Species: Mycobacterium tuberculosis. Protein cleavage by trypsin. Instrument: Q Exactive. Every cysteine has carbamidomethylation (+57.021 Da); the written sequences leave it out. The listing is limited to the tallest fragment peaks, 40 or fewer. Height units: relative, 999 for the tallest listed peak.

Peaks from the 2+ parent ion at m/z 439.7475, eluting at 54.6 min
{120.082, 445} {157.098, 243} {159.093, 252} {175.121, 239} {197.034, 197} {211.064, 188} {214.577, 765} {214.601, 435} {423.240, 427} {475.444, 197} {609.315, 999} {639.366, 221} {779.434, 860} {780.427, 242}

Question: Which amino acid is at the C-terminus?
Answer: Arginine, symbol R.

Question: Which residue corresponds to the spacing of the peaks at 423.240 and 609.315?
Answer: The step is 186.075; tryptophan (W) has residue mass 186.079 and matches it.

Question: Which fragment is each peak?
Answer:
- 609.315: y_4
- 779.434: y_6
- 120.082: immonium F
- 423.240: y_3
- 159.093: immonium W
- 157.098: b_2
- 175.121: y_1

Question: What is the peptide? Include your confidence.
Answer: VGLWTFR [99%]